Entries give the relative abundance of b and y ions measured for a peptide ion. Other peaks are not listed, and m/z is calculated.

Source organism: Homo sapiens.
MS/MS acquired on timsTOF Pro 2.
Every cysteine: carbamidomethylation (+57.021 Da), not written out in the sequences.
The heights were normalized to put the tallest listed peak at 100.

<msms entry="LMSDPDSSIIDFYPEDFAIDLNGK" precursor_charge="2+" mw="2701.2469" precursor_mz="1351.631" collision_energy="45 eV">
<mass_to_charge>431.261 546.288 659.372 833.335 946.419 1059.503 1174.530 1218.600 1321.598 1381.663</mass_to_charge>
<i>51 100 65 56 45 28 46 85 10 40</i>
<label>"y4" "y5" "y6" "b8" "b9" "b10" "b11" "y11" "b12" "y12"</label>
</msms>

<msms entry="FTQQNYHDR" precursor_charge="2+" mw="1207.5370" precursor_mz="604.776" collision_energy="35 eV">
<mass_to_charge>290.146 427.205 590.268 619.283 704.311 782.347 832.370 960.428 1061.476</mass_to_charge>
<i>100 47 62 46 86 51 95 12 50</i>
<label>"y2" "y3" "y4" "b5" "y5" "b6" "y6" "y7" "y8"</label>
</msms>

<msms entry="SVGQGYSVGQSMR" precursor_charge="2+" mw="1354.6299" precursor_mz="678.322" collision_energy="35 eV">
<mass_to_charge>306.159 372.188 393.191 429.209 521.250 578.271 592.273 677.340 679.305 764.372 835.394 927.435 984.457 1112.515 1169.537</mass_to_charge>
<i>26 28 19 21 35 44 19 35 42 100 22 22 73 12 38</i>
<label>"y2" "b4" "y3" "b5" "y4" "y5" "b6" "y6" "b7" "y7" "b9" "y8" "y9" "y10" "y11"</label>
</msms>

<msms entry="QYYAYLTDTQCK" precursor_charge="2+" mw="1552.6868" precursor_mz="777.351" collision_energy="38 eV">
<mass_to_charge>455.193 536.250 651.277 752.324 865.408 1028.472 1099.509 1119.499</mass_to_charge>
<i>64 67 69 92 100 89 73 89</i>
<label>"b3" "y4" "y5" "y6" "y7" "y8" "y9" "b9"</label>
</msms>

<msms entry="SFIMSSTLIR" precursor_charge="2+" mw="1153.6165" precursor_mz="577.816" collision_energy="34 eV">
<mass_to_charge>235.108 288.203 348.192 502.335 589.367 676.399 807.439 867.428 920.523</mass_to_charge>
<i>49 35 6 40 42 95 100 29 44</i>
<label>"b2" "y2" "b3" "y4" "y5" "y6" "y7" "b8" "y8"</label>
</msms>